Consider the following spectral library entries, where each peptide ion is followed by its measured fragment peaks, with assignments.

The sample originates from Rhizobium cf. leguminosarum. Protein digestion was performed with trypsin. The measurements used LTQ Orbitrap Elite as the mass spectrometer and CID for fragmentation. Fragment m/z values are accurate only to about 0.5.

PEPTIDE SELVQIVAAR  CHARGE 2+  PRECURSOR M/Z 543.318
170.8/2% 174.9/5% 184.9/4% 188.9/4% 212.9/3% 216.9/27%
245.9/16% [y2] 280.9/4% 283.0/8% 284.9/2% 310.9/8% 312.0/5%
317.0/52% [y3] 318.1/3% 329.0/3% 330.0/40% [b3] 332.1/2% 342.0/2%
371.2/5% 388.1/2% 397.2/3% 401.1/16% [a4] 411.0/6% 415.1/2%
416.2/45% [y4] 417.2/3% [y4 M+1] 419.1/10% 420.0/2% 428.3/2% 428.5/2%
429.2/38% [b4] 430.1/8% [b4 M+1] 435.2/22% [y8++] 437.6/8% 440.0/5% 441.0/2%
443.1/2% 456.2/2% 458.6/4% 465.0/2% 472.1/3% 486.5/2%
525.2/8% 526.2/6% 529.3/25% [y5] 530.3/7% [y5 M+1] 532.2/7% 533.2/3%
534.1/33% [precursor-H2O++] 553.2/4% 557.2/13% [b5] 558.2/3% [b5 M+1] 607.5/4% 615.3/3%
624.3/2% 638.2/2% 641.3/2% 645.5/5% 646.2/3% 652.3/6% [b6-H2O]
653.2/5% 657.3/100% [y6] 658.3/19% [y6 M+1] 659.2/2% 662.2/5% 666.2/7%
670.3/32% [b6] 671.3/7% [b6 M+1] 684.4/3% 704.3/4% 728.5/3% 735.8/4%
736.4/3% 737.0/2% 751.4/8% [b7-H2O] 752.4/4% 756.4/46% [y7] 757.3/8% [y7 M+1]
764.4/5% 764.8/6% 765.4/2% 769.4/30% [b7] 770.4/7% [b7 M+1] 771.2/4%
774.4/18% 775.4/10% 817.4/2% 822.4/4% [b8-H2O] 840.4/20% [b8] 841.5/7% [b8 M+1]
852.4/4% [y8-NH3] 869.5/36% [y8] 870.5/12% [y8 M+1] 874.5/6% 884.4/3% 885.3/3%
893.4/3% [b9-H2O] 911.5/8% [b9] 912.5/2% [b9 M+1] 916.4/6%
Certainty: near certain, 99%

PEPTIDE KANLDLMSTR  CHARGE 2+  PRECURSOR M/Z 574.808
199.8/8% 269.0/5% 275.9/5% 295.9/5% 297.0/9% [b3-NH3] 298.0/4%
313.0/7% 313.9/4% 363.0/16% [y3] 365.1/4% 382.0/6% 389.1/4%
409.0/4% 410.0/15% [b4-NH3] 427.0/10% [b4] 428.1/4% [b4 M+1] 428.9/3% 464.1/3%
464.6/8% 465.1/11% 465.5/7% 466.1/4% 473.0/7% 473.6/12%
474.0/18% 474.4/8% 481.0/5% 483.0/4% 484.9/4% 494.1/21% [y4]
495.1/4% [y4 M+1] 498.0/3% 500.5/4% 501.1/3% 502.1/3% 503.0/6%
504.0/3% 507.0/4% 514.1/4% 517.1/5% 522.2/4% 524.1/7% [b5-H2O]
525.0/11% 526.1/6% 532.1/7% 533.0/5% 536.1/5% 542.2/41% [b5]
543.2/9% [b5 M+1] 549.2/3% 553.3/4% 554.1/7% 556.1/6% 556.6/9%
557.1/14% 557.6/7% 558.1/5% 559.6/5% 565.2/67% 565.6/66% [precursor-H2O++]
566.1/100% 566.5/47% 607.2/75% [y5] 608.1/21% [y5 M+1] 638.1/5% 645.2/6%
646.3/7% 647.3/8% 655.1/6% 655.3/8% [b6] 656.1/4% [b6 M+1] 689.7/3%
719.2/4% 722.2/92% [y6] 723.2/24% [y6 M+1] 786.2/10% [b7] 787.2/3% [b7 M+1] 793.2/4%
817.2/3% 818.2/7% [y7-NH3] 819.2/9% 820.3/4% 835.2/22% [y7] 836.1/12% [y7 M+1]
836.5/5% 900.1/3% 932.3/6% [y8-NH3] 933.3/4% [y8-NH3 M+1] 948.6/4% 949.3/53% [y8]
950.3/33% [y8 M+1] 956.3/4% [b9-H2O] 974.3/5% [b9] 992.2/4% 1001.4/6% 1020.4/100% [y9]
1021.4/34% [y9 M+1] 1030.3/5% 1031.4/6% 1032.3/3%
Certainty: near certain, 99%

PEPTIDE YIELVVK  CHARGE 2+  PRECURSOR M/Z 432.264
128.8/1% 129.8/2% 135.8/8% 146.9/5% [y1] 174.9/6% 182.9/3%
185.0/3% 186.9/4% 188.0/1% 199.0/3% 200.9/2% 212.9/3%
215.0/2% 218.9/3% 227.0/4% 227.9/6% 228.9/11% 229.9/2%
233.0/4% 245.0/3% 246.0/2% 247.0/4% 249.0/57% [a2] 258.0/3%
260.9/3% 277.0/27% [b2] 286.0/9% 288.0/3% 304.0/3% 316.0/2%
317.0/5% 317.6/3% 317.9/6% 322.0/2% 326.0/2% 333.1/6%
345.1/3% [y3] 357.9/1% 359.5/2% 362.2/2% 374.2/2% 374.5/2%
375.0/5% 376.1/6% 384.1/3% 393.5/2% 394.1/1% 396.1/2%
396.9/5% 398.0/1% 400.1/7% 401.0/4% 404.1/2% 406.2/3% [b3]
409.2/2% 409.6/2% 413.0/3% 414.1/10% 415.1/8% 417.2/10%
418.0/2% 422.7/12% 423.2/17% [precursor-H2O++] 447.1/3% 450.2/2% 458.2/4% [y4]
486.2/4% 487.2/6% 488.2/8% 507.5/2% 536.2/2% 541.7/17%
542.2/6% 545.3/2% 560.2/1% 569.3/2% 571.2/3% 587.3/100% [y5]
588.2/7% [y5 M+1] 591.2/2% 602.3/2% 603.2/10% 604.3/2% 616.3/3%
617.3/2% 618.2/5% [b5] 633.3/3% 634.3/10% 635.3/32% 636.2/7%
637.1/2% 645.3/2% 646.3/3% 647.3/6% 648.3/3% 651.3/2%
700.4/8% 717.3/2% 748.3/2% 750.3/4%
Certainty: very likely, 95%

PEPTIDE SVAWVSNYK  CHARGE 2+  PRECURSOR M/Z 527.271
158.9/18% 159.8/2% 186.9/26% [b2] 200.9/3% 212.9/3% 258.0/23% [b3]
259.0/3% 290.0/2% 297.1/1% 309.9/4% 333.1/4% 334.1/2%
356.9/2% 361.9/1% 396.0/2% 399.1/6% 409.0/2% 415.1/3%
416.1/11% [a4] 417.0/2% 424.1/12% [y3] 425.2/3% [y3 M+1] 426.0/9% [b4-H2O] 426.4/3%
427.1/4% 434.1/33% [y7++] 434.5/15% 442.0/2% 444.1/29% [b4] 445.1/5% [b4 M+1]
447.1/1% 453.1/7% 454.0/6% 455.0/2% 458.0/2% 461.2/3%
468.1/2% 469.1/1% 483.6/1% 484.1/3% 486.1/4% 487.1/5%
496.2/1% 504.5/1% 505.2/2% 508.8/2% 509.0/2% 509.9/3%
511.1/41% [y4] 512.2/8% [y4 M+1] 515.1/3% 517.7/21% 518.2/11% [precursor-H2O++] 518.6/7%
543.2/12% [b5] 544.0/3% 558.3/1% 561.1/2% 566.2/4% 567.3/7%
568.3/2% 592.1/5% [y5-H2O] 599.2/2% 600.2/3% 608.6/1% 610.2/60% [y5]
611.1/14% [y5 M+1] 612.1/4% 629.9/2% 630.3/3% [b6] 637.3/4% 638.2/7%
639.2/4% 681.6/1% 702.4/2% 720.1/2% 721.2/9% 722.3/2%
726.5/2% 751.3/2% 762.4/1% 763.2/3% 779.2/1% 790.2/2%
795.1/3% 796.3/40% [y6] 797.3/20% [y6 M+1] 798.0/2% 842.6/1% 852.2/7%
853.3/5% 866.4/2% 867.4/100% [y7] 868.4/34% [y7 M+1] 880.4/4% 881.5/2%
907.4/4% [b8] 939.1/2% 940.2/2% 941.3/2%
Certainty: near certain, 99%

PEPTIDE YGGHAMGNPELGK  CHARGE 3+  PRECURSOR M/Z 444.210
135.8/16% 166.8/3% 174.9/4% 203.9/4% 210.8/3% 212.9/4%
220.8/5% 226.9/7% 251.8/4% 262.9/5% 271.1/8% 272.0/87% [y5++]
295.0/12% 295.3/6% 317.0/18% [y3] 318.1/3% 323.4/5% 328.9/5%
337.4/3% 340.4/4% 348.0/22% 348.6/12% [y7-H2O++] 351.4/3% 356.4/4%
357.5/3% 357.9/4% 362.0/7% 370.1/3% 372.0/24% 379.1/12%
379.5/12% 380.4/13% 381.0/6% 384.0/8% 384.6/4% 386.0/71%
386.9/9% 394.5/24% [b8++] 394.9/17% 395.5/5% 408.6/60% 413.2/4%
415.0/7% [b4] 416.1/4% 423.0/8% [y8++] 425.1/4% 426.2/5% 427.0/6%
428.0/7% 428.5/3% 429.1/30% [y4-NH3] 430.2/4% [y4-NH3 M+1] 432.8/27% 433.3/10%
434.1/12% [b9-H2O++] 434.6/11% 435.1/10% 456.0/3% 458.4/5% 486.0/4% [b5]
493.7/4% 499.0/11% 507.4/9% 508.0/6% 511.2/5% 525.2/4% [y5-H2O]
527.4/3% 528.0/5% 531.7/6% 543.2/100% [y5] 544.1/26% [y5 M+1] 545.1/4%
550.0/3% 553.1/6% 555.7/21% 556.5/7% 560.1/8% 560.7/4%
564.1/5% 566.8/4% 575.7/14% 576.2/7% 584.2/87% [y12++] 584.6/49%
617.2/12% [b6] 625.2/4% 626.1/4% 640.2/3% 657.2/7% [y6] 658.2/4%
674.1/7% 675.2/5% 676.3/6% 702.2/5% 714.3/16% [y7] 715.2/4% [y7 M+1]
771.2/13% 772.1/4% 788.2/27% [b8] 789.2/12% [b8 M+1]
Certainty: near certain, 99%

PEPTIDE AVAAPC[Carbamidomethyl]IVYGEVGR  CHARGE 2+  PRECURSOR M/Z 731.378
242.0/8% [b3] 285.0/4% [a4] 313.0/13% [b4] 314.0/3% 331.1/3% [y3] 332.0/5%
333.0/2% 412.2/2% 417.1/2% 445.1/2% 446.0/3% 454.1/2%
460.2/2% [y4] 466.1/2% 469.2/2% 470.2/3% 499.2/2% [y5-H2O] 508.1/3%
508.6/3% 517.2/11% [y5] 531.2/5% 532.2/2% 541.2/2% 575.2/85% [y10++]
576.4/2% 582.2/3% 598.2/3% 602.7/2% 610.8/24% [y11++] 616.3/4%
646.2/18% [y12++] 670.2/2% 678.8/3% 680.2/12% [y6] 681.3/6% [y6 M+1] 681.7/2%
683.3/7% [b7] 688.3/2% 695.7/3% 696.3/5% 698.8/7% 699.3/6%
699.8/6% 700.8/2% 704.5/3% 708.7/8% 713.3/7% 714.2/5%
719.5/4% 721.8/7% 722.2/8% 763.3/4% 766.2/5% 779.3/11% [y7]
780.4/3% [y7 M+1] 782.3/9% [b8] 783.3/3% [b8 M+1] 791.3/2% 822.9/5% 824.4/2%
862.4/3% 872.4/3% 881.4/6% 892.4/5% [y8] 895.2/2% 904.4/12%
913.2/2% 920.4/4% 921.4/3% 945.4/8% [b9] 946.4/3% [b9 M+1] 948.9/2%
959.7/4% 963.5/6% 968.4/6% 976.5/2% 986.4/2% 1002.4/3% [b10]
1014.5/6% 1015.5/13% 1016.5/11% 1017.6/7% 1018.7/2% 1049.3/2%
1050.4/2% 1052.5/2% [y9] 1058.4/2% 1076.5/3% 1131.5/3% 1132.4/3%
1136.5/3% 1137.6/2% 1149.5/100% [y10] 1150.5/32% [y10 M+1] 1220.6/5% [y11] 1221.6/3% [y11 M+1]
1230.6/5% [b12] 1287.6/3% [b13] 1291.6/4% [y12] 1292.7/2% [y12 M+1]
Certainty: near certain, 99%